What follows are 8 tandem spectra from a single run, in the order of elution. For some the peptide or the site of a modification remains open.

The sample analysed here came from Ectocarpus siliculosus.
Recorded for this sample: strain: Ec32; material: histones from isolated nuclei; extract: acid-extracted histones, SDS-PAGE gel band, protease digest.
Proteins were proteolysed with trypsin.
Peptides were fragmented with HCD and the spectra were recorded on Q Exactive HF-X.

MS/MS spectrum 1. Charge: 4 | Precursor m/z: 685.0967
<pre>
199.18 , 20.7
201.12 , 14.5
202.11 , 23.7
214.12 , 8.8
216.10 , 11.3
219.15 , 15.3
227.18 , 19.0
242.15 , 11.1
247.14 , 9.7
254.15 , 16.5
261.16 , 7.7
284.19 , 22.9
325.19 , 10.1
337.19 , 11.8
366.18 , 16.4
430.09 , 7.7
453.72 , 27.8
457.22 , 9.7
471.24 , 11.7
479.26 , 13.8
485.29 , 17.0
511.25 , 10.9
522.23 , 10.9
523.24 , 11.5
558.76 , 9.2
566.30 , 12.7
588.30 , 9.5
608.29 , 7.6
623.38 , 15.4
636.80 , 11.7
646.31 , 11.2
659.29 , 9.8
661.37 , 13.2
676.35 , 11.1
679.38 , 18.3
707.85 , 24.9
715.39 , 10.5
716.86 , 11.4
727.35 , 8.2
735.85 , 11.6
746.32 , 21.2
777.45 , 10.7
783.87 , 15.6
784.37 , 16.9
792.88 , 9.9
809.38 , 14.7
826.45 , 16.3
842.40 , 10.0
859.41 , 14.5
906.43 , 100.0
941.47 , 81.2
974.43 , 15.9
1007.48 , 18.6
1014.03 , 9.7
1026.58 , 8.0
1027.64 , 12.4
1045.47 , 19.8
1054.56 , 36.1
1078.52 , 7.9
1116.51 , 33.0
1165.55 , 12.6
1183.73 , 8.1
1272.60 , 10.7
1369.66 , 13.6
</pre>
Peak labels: 941.47 b(8) | 1054.56 b(9) | 1116.51 y(10) | 746.32 y(6) | 1045.47 y(9) | 679.38 b(6) | 784.37 y(15)-NH3^2+ | 254.15 internal-PGV | 366.18 b(3) | 826.45 b(7) | 974.43 y(8) | 783.87 y(15)-H2O^2+ | 201.12 a(2) | 859.41 y(7) | 479.26 b(4) | 1369.66 y(13) | 661.37 b(6)-H2O | 566.30 b(5) | 471.24 b(8)^2+ | 636.80 y(12)^2+ | 735.85 y(14)^2+ | 523.24 y(9)^2+ | 216.10 internal-NT | 242.15 internal-VAA | 676.35 b(12)-NH3^2+ | 522.23 y(4) | 511.25 internal-PGVAAD | 1272.60 y(12) | 325.19 internal-PGVA | 842.40 y(16)^2+ | 792.88 y(15)^2+ | 659.29 y(5) | 457.22 y(13)^3+ | 558.76 y(10)^2+ | 214.12 internal-VN | 261.16 internal-LF | 608.29 y(11)^2+
First choice: VEHLSLFDIVNTPGVAADISHC[Propionamide]NSK (70%)

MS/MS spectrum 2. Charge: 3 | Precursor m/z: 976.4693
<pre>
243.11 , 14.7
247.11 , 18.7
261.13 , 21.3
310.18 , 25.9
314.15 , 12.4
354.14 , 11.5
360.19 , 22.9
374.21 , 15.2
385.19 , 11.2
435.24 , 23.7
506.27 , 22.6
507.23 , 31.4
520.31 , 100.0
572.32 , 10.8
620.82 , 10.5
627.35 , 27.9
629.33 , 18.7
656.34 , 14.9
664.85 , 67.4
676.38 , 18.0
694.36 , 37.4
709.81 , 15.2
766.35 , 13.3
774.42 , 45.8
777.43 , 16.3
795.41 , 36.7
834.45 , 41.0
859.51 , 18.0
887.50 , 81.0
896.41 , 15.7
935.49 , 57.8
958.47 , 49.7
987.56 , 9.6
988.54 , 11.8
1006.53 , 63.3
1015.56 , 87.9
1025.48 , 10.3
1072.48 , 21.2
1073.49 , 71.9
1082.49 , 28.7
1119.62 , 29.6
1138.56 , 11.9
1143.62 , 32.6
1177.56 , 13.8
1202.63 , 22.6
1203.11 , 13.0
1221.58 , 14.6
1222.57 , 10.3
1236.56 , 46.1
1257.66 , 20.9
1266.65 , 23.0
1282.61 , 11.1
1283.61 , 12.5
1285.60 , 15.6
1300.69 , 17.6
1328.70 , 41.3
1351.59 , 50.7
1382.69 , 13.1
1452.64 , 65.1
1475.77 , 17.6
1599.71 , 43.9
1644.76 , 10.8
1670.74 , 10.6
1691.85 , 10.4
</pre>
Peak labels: 520.31 y(4) | 1015.56 b(8) | 887.50 b(7) | 1073.49 y(8) | 664.85 b(11)^2+ | 1452.64 y(11) | 1351.59 y(10) | 958.47 y(7) | 1236.56 y(9) | 774.42 b(6) | 1599.71 y(12) | 1328.70 b(11) | 694.36 y(5) | 795.41 y(6) | 1143.62 b(9) | 627.35 b(5) | 310.18 y(2) | 1257.66 b(10) | 629.33 b(10)^2+ | 859.51 a(7) | 1475.77 b(12) | 374.21 internal-PLY | 656.34 b(11)-NH3^2+ | 243.11 internal-QN | 314.15 internal-QNA | 385.19 internal-C[Propionamide]PL | 1670.74 y(13) | 620.82 b(10)-NH3^2+ | 1691.85 b(14) | 987.56 a(8)
First choice: LIREDFLQQNAFTDYDYTC[Propionamide]PLYK (90%)
Explained intensity: 61% | Stretches of unproven order: L1-D5, P20-L21, Y22-K23

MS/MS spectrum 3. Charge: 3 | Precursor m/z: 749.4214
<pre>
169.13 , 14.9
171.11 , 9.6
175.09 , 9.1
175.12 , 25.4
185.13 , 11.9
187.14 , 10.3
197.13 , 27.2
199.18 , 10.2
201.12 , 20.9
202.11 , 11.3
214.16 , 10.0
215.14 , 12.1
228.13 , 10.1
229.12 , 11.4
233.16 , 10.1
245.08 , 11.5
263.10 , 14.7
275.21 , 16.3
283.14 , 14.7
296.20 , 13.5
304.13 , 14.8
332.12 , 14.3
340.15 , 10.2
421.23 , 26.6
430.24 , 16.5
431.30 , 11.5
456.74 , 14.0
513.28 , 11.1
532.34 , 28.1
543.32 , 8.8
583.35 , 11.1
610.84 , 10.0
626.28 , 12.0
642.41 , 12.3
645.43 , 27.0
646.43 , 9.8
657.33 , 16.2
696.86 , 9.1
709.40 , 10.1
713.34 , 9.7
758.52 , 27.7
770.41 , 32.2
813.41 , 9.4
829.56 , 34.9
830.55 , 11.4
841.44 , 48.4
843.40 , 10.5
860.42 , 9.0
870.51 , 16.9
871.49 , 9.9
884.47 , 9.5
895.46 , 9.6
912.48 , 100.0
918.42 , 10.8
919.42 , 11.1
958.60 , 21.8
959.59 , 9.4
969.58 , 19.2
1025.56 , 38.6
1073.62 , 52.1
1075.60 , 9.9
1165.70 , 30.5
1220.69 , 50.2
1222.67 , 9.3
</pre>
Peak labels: 912.48 b(9) | 1073.62 y(10) | 1220.69 y(11) | 841.44 b(8) | 1025.56 b(10) | 829.56 y(8) | 770.41 b(7) | 532.34 y(5) | 758.52 y(7) | 197.13 internal-LT-H2O | 645.43 y(6) | 421.23 b(8)^2+ | 958.60 y(9) | 275.21 y(2) | 263.10 internal-FD | 456.74 b(9)^2+ | 215.14 internal-LT | 185.13 internal-LA | 431.30 y(4) | 245.08 internal-DE | 513.28 b(10)^2+ | 187.14 internal-LT-CO | 610.84 y(11)^2+ | 895.46 b(9)-NH3
First choice: KAQEAELAALFDEALLTGVKK isolated at M+1 (99%)
Explained intensity: 56% | Stretches of unproven order: K1-L7, G18-V19

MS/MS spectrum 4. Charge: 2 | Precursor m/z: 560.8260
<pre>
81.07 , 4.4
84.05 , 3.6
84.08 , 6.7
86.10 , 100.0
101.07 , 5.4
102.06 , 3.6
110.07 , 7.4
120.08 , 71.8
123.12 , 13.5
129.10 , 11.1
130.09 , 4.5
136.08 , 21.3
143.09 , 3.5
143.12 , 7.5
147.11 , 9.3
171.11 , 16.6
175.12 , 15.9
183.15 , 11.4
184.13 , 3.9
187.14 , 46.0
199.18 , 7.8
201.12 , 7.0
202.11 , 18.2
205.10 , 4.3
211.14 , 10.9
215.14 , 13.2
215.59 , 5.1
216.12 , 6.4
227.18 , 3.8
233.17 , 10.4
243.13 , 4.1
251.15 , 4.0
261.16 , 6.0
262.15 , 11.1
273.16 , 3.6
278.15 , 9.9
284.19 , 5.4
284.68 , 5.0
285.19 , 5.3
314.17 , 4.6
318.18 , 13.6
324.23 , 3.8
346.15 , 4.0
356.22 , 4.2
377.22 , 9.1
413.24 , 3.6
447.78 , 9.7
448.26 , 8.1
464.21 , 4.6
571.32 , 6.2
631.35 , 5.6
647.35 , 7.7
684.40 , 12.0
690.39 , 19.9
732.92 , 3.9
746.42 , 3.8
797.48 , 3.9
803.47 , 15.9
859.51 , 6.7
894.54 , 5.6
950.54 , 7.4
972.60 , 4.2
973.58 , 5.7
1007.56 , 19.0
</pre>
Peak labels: 86.10 imm(L/I) | 120.08 imm(F) | 690.39 y(6) | 1007.56 y(9) | 171.11 b(2) | 803.47 y(7) | 318.18 b(3) | 215.14 internal-LE-CO | 129.10 y(1)-H2O | 233.17 internal-FL-CO | 278.15 y(2) | 147.11 y(1) | 377.22 y(3) | 448.26 y(4) | 143.12 a(2) | 950.54 y(8) | 84.08 imm(K-NH3) | 261.16 internal-FL | 314.17 internal-ELA | 130.09 y(1)-NH3 | 205.10 internal-GF | 356.22 internal-LEL | 243.13 internal-LE | 84.05 imm(E-H2O) | 102.06 imm(E) | 413.24 internal-ELAV
First choice: IGFLELAVMK (99%)
Explained intensity: 55% | Stretches of unproven order: E5-L6

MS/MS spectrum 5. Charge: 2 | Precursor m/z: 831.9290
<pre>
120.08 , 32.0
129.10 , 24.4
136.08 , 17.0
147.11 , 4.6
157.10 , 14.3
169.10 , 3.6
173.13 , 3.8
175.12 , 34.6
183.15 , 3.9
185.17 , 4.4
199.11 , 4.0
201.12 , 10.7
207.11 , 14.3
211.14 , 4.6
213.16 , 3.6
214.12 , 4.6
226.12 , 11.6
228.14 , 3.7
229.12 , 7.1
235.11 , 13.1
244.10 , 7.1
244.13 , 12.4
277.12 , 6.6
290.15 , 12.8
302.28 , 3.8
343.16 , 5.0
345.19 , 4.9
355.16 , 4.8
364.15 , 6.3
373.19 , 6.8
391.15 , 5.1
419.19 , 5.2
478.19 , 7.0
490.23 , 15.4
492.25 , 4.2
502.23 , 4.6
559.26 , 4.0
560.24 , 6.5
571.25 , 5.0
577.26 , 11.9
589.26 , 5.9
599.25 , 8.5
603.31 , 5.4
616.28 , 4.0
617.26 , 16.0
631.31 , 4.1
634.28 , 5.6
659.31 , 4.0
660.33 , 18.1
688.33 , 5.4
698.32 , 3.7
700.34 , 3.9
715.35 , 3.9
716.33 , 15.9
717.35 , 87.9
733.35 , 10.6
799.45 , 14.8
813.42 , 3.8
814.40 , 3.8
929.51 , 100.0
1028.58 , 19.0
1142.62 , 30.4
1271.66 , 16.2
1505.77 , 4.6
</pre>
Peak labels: 929.51 y(9) | 717.35 y(7) | 175.12 y(1) | 120.08 imm(F) | 1142.62 y(11) | 129.10 a(2) | 1028.58 y(10) | 660.33 y(6) | 1271.66 y(12) | 617.26 b(6)-NH3 | 716.33 b(7)-NH3 | 490.23 y(4) | 207.11 internal-SF-CO | 157.10 b(2) | 235.11 internal-SF | 290.15 y(2) | 244.13 b(3) | 226.12 b(3)-H2O | 733.35 b(7) | 244.10 internal-EN | 478.19 internal-SFEN | 373.19 b(4)-H2O | 277.12 internal-FE | 364.15 internal-SFE | 634.28 b(6) | 603.31 y(5) | 419.19 y(3) | 343.16 internal-ENV | 214.12 internal-NV | 1505.77 y(14) | 502.23 b(5)-H2O | 185.17 internal-VL-CO | 616.28 b(6)-H2O | 715.35 b(7)-H2O | 813.42 y(8)-NH3 | 814.40 b(8)-H2O | 228.14 internal-LGG | 213.16 internal-VL
First choice: GVSFENVVLGGLAEDR isolated at M+1 (99%)
Explained intensity: 79% | Stretches of unproven order: G1-V2, V8-L9

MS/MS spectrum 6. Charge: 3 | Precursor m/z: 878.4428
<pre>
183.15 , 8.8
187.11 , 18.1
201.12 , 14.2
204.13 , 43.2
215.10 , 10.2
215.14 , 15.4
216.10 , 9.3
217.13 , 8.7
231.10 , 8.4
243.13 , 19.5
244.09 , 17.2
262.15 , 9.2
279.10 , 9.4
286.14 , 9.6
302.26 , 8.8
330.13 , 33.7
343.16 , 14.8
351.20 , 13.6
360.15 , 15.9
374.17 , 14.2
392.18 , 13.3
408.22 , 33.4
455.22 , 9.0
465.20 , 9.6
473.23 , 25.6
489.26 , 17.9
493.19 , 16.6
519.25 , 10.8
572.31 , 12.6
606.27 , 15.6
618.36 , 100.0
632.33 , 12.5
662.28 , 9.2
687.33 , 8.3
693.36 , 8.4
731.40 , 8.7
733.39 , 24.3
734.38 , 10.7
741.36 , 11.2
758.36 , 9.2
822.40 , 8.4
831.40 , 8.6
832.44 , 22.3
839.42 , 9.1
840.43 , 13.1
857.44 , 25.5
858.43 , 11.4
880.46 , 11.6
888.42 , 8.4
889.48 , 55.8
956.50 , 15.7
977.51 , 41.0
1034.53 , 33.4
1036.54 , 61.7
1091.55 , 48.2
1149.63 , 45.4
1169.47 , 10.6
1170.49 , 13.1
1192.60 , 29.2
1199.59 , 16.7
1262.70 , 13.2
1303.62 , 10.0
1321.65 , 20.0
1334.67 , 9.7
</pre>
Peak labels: 618.36 y(6) | 1091.55 y(11) | 204.13 y(2) | 977.51 y(9) | 408.22 y(4) | 1034.53 y(10) | 1192.60 y(12) | 473.23 b(5) | 857.44 b(9) | 733.39 y(7) | 1321.65 y(13) | 243.13 internal-IE | 187.11 b(2) | 489.26 y(9)^2+ | 244.09 internal-GAD | 1199.59 b(13) | 360.15 internal-PFD | 956.50 b(10) | 215.14 internal-IE-CO | 343.16 internal-AVDG | 374.17 internal-STNA | 351.20 y(3) | 572.31 b(6) | 880.46 y(8) | 215.10 internal-VD | 1303.62 y(13)-H2O | 286.14 internal-AVD | 216.10 internal-TN | 455.22 b(5)-H2O | 231.10 internal-ET | 687.33 b(7)
First choice: VSTNAVDGLVGADIETGGPFDPLGFGK (99%)
Explained intensity: 57% | Stretches of unproven order: V1-S2, T3-A5, G8-L9, G11-D13, P22-L23, G26-K27

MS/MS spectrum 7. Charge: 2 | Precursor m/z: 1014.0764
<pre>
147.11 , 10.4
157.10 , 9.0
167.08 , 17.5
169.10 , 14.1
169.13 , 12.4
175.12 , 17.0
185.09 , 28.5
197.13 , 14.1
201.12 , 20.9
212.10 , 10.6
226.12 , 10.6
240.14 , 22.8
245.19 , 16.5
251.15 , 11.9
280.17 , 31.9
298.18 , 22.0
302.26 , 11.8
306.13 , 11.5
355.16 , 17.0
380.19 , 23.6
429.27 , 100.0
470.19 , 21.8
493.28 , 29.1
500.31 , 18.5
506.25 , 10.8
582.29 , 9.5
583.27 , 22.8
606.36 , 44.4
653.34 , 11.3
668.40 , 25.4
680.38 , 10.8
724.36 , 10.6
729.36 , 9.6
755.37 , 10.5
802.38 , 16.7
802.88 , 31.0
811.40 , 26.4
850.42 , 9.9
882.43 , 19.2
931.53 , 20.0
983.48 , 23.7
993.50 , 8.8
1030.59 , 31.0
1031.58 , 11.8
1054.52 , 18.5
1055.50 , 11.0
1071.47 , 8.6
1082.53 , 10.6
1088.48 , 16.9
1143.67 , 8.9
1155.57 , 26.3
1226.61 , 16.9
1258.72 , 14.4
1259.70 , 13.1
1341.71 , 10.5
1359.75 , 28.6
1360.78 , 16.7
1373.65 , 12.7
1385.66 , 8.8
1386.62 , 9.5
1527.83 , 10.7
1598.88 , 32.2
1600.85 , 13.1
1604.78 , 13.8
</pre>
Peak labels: 429.27 y(4) | 606.36 b(5) | 1598.88 b(15) | 280.17 internal-PSL-H2O | 1030.59 b(9) | 493.28 b(4) | 1359.75 b(12) | 668.40 y(7) | 380.19 b(3) | 240.14 internal-PAA | 298.18 internal-PSL | 931.53 b(8) | 500.31 y(5) | 245.19 y(2) | 1258.72 b(11) | 251.15 b(2) | 680.38 b(12)^2+ | 1527.83 b(14) | 1143.67 b(10)
First choice: LHEILPDLVLDTPAAPSLL (99%)
Explained intensity: 43% | Stretches of unproven order: L1-H2, P6-L8, P13-A14, P16-S17

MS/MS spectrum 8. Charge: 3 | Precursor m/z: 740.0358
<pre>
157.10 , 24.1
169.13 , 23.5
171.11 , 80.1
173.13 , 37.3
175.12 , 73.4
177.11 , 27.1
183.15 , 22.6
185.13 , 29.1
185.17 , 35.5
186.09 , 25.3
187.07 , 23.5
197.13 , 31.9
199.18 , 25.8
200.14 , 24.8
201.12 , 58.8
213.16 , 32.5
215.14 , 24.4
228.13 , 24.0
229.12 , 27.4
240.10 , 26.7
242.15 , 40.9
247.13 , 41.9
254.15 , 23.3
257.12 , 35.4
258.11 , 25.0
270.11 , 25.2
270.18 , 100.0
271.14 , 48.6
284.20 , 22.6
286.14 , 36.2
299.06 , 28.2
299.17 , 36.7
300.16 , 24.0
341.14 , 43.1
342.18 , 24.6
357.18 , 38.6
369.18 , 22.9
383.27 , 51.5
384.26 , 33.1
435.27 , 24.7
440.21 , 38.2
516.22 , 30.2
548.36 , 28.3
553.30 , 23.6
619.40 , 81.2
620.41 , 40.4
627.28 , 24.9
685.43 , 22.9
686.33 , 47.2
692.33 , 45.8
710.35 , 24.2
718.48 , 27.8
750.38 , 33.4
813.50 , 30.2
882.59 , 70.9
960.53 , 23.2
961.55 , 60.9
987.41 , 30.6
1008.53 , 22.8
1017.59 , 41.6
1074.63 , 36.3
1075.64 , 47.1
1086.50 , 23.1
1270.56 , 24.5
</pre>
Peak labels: 271.14 b(3) | 686.33 b(7) | 247.13 y(2) | 516.22 b(5) | 229.12 y(2)-H2O | 342.18 b(4) | 1270.56 b(13)-H2O | 157.10 b(2) | 1086.50 b(11)
First choice: GVNAC[Propionamide]GIADDVTTIIVADATVE (40%)